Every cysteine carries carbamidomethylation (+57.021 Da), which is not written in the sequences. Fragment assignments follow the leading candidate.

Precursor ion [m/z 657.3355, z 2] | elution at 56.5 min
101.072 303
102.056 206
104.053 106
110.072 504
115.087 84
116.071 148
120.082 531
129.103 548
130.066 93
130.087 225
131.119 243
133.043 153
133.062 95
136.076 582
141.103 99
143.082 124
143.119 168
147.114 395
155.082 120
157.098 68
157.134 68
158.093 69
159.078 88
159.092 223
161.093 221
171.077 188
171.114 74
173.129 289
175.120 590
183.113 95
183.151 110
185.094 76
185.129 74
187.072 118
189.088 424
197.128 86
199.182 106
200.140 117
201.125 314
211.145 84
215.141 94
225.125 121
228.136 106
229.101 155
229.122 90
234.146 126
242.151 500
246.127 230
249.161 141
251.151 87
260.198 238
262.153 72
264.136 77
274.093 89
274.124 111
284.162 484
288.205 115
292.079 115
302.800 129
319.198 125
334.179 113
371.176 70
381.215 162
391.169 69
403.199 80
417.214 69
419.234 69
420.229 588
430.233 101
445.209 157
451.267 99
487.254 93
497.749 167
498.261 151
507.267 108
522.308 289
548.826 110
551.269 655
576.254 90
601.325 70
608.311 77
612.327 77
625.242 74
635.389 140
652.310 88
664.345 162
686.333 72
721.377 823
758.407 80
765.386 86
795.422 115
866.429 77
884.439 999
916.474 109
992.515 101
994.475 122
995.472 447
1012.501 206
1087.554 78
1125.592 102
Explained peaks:
m/z 147.114: y1
m/z 260.198: y2
m/z 420.229: y3
m/z 551.269: y4
m/z 721.377: y6
m/z 884.439: y7
m/z 1012.501: y8
m/z 1125.592: y9
m/z 189.088: b2
m/z 430.233: b4
m/z 129.103: y1-H2O
m/z 130.087: y1-NH3
m/z 403.199: y3-NH3
m/z 995.472: y8-NH3
m/z 171.077: b2-H2O
m/z 284.162: b3-H2O
m/z 161.093: a2
m/z 334.179: int. YGI
m/z 101.072: imm. Q
m/z 104.053: imm. M
m/z 133.043: imm. C(cam)
m/z 136.076: imm. Y
Hits: {"TSLQYGIMCLK": "confident, 99%"}
Formula: C57H96N14O17S2 | Monoisotopic mass: 1312.6519 Da | Error: +3.4 ppm | Explained intensity: 43% | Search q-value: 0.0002

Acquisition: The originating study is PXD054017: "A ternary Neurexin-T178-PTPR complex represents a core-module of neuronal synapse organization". Organisms in this study: Mus musculus and Rattus norvegicus. Digestion of the proteins employed trypsin. How were the ions fragmented? By HCD.